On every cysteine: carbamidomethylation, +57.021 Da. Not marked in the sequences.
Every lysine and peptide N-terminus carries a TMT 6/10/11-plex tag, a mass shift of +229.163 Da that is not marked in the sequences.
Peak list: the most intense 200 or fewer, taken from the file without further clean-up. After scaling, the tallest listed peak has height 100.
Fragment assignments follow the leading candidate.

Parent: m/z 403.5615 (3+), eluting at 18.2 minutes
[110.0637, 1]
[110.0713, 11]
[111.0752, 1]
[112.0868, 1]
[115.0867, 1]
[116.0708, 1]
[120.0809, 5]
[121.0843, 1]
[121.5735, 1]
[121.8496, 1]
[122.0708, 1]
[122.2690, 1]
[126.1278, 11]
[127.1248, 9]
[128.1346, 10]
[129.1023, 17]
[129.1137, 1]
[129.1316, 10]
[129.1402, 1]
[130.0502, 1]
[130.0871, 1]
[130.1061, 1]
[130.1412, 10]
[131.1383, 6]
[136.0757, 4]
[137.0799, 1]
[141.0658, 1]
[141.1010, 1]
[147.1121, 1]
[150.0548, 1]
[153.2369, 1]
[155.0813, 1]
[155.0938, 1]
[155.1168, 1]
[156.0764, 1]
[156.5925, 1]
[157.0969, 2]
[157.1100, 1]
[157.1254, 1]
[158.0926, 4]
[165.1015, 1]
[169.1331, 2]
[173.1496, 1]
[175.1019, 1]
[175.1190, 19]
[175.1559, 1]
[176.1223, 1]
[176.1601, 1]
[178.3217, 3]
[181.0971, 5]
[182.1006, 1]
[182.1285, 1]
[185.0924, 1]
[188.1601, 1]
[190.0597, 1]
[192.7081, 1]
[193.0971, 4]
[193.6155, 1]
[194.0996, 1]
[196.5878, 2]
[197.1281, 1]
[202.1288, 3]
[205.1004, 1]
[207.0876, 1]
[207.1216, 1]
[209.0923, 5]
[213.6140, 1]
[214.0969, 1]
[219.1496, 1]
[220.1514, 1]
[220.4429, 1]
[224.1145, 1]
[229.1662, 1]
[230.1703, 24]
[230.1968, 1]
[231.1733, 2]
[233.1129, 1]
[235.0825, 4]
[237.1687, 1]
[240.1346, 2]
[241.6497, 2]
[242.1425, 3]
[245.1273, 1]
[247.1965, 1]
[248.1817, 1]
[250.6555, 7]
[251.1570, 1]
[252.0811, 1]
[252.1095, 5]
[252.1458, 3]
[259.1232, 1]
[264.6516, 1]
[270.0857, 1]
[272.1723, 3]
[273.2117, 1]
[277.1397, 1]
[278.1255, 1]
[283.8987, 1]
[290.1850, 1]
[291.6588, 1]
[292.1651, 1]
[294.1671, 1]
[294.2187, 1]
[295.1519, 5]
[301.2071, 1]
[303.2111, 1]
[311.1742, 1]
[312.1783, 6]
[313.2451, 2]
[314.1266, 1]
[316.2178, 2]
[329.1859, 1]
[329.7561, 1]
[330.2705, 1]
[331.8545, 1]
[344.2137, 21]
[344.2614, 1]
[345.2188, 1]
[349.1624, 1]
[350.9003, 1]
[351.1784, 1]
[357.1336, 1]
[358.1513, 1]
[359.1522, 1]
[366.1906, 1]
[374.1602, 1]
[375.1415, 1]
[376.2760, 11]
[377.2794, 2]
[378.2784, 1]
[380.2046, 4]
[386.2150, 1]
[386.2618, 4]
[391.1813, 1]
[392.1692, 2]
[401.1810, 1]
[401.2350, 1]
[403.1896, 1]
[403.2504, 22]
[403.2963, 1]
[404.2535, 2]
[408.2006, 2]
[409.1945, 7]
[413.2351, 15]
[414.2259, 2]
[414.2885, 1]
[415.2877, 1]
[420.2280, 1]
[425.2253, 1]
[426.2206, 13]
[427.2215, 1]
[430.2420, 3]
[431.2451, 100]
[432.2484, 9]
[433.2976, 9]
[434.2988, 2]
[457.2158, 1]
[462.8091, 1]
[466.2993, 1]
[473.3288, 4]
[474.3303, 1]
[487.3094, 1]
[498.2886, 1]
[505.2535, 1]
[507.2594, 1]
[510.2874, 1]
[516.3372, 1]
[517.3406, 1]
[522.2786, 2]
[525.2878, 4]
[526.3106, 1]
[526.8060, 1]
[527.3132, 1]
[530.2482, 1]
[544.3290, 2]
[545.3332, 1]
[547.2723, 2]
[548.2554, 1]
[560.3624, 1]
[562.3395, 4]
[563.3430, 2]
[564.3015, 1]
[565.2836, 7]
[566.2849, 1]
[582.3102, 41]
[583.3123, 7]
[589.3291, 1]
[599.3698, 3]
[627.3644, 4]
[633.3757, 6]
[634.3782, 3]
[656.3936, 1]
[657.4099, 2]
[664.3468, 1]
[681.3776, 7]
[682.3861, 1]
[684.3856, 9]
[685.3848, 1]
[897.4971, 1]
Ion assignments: y1 +R = 175.1190, y2 +H = 312.1783, y2++ = 156.5925, y3 +N = 426.2206, y3++ = 213.6140, y4 +V = 525.2878, y5 +G = 582.3102, y5++ = 291.6588, y6 +V = 681.3776, b1 +N = 344.2137, b2 +S = 431.2451, b4 +PV = 627.3644, b5 +G = 684.3856, b7 +VN = 897.4971, y1-H2O = 157.1100, y1-NH3 = 158.0926, y2-H2O = 294.1671, y2-NH3 = 295.1519, y3-NH3 = 409.1945, y3-NH3++ = 205.1004, y5-NH3 = 565.2836, y6-NH3 = 664.3468, b2-H2O = 413.2351, b3-H2O = 510.2874, a1 = 316.2178, a4 = 599.3698, a5 = 656.3936, int VG-CO = 129.1023, int VG = 157.0969, int PV-CO = 169.1331, int SP = 185.0924, int PV = 197.1281, int NH-CO = 224.1145, int NH = 252.1095, int VNH = 351.1784, int GVNH = 408.2006, immonium H = 110.0713, immonium R-NH3 = 112.0868, immonium R = 129.1137, cleaved tag = 230.1703, reporter = 126.1278, reporter = 127.1248, reporter = 128.1346, reporter = 129.1316, reporter = 129.1402, reporter = 130.1412, reporter = 131.1383, immonium H 13C = 111.0752, y1 13C = 176.1223, cleaved tag 13C = 231.1733, b1 13C = 345.2188, y3 13C = 427.2215, b2 13C = 432.2484, y5-NH3 13C = 566.2849, y5 13C = 583.3123, y6 13C = 682.3861, b5 13C = 685.3848
Likeliest peptide: NSPVGVNHR
Match probability: 0.99
PTMs: only the fixed ones
Elemental formula: C48[13C]4H86N17[15N]O15
Bond coverage: 8 of 8
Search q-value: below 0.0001
From protein: Mitochondrial import inner membrane translocase subunit Tim17-A (TIMM17A, Q99595)
Location: 39-47
Species: Homo sapiens
Stretches of unproven order: none

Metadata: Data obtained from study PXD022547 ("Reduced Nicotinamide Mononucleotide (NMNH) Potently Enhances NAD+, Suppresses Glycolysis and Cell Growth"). Derived from Homo sapiens. Sample details: material: cultured cells. Digestion was done with trypsin. Fragmentation by HCD; spectra measured on Orbitrap Fusion Lumos.